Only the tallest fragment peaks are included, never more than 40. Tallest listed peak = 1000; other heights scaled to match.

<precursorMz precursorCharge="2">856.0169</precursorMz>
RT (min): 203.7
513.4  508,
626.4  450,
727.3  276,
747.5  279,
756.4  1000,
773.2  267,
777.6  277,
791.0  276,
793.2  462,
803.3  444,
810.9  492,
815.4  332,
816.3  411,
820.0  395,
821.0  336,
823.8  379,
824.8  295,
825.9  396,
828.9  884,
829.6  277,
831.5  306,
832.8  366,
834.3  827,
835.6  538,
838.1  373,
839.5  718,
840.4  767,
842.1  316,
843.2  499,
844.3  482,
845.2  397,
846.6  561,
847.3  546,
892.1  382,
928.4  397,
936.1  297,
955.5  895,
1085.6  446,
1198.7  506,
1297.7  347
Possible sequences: {"(tmt)-ALVITIDTPVLGNR": "90%"}
Modifications: a TMT 6/10/11-plex tag on the N-terminus
Intensity explained: 27%
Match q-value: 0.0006
Species: Rattus norvegicus
Neutral mass: 1710.019 Da
Order taken from the database: A1-L2, I6-D7, T8-R14
Assignments: [(513.4, "b3"), (626.4, "b4"), (727.3, "b5"), (756.4, "y7"), (847.3, "parent-H2O++"), (955.5, "b7"), (1085.6, "y10"), (1198.7, "y11"), (1297.7, "y12")]

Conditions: Sample species: Rattus norvegicus. Conditions of this sample: strain: Han Wistar (RjHan:WI); time: 12 weeks on diet; diet: CDAA and CSAA animals mixed in one TMT plex. The proteins had been digested by trypsin. MS/MS on Orbitrap Fusion Lumos, fragmentation by CID. Low-resolution MS/MS; allow 0.5 m/z on fragment masses.